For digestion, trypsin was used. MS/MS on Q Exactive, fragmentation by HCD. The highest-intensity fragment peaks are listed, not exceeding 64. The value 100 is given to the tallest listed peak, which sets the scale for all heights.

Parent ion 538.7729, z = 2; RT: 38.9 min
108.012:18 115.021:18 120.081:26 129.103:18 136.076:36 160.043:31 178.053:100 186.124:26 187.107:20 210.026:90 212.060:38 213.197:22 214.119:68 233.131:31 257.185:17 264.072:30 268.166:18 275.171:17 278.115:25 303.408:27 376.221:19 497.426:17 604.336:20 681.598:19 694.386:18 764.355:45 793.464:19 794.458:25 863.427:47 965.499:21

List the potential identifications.
VNVC(cam)DLTAGK
Match confidence: 99%

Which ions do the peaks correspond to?
275.171 -> y_3, 376.221 -> y_4, 604.336 -> y_6, 764.355 -> y_7, 863.427 -> y_8, 214.119 -> b_2, 129.103 -> y_1-H2O, 187.107 -> y_2-NH3, 186.124 -> a_2

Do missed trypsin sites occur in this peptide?
No missed cleavages.

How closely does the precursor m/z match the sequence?
The m/z should be 538.7739 in theory, so the error is -1.8 ppm.

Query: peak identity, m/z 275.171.
m/z 275.171 is labelled y_3, which refers to the last 3 residues (AGK), charge 1+.

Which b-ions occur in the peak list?
b2.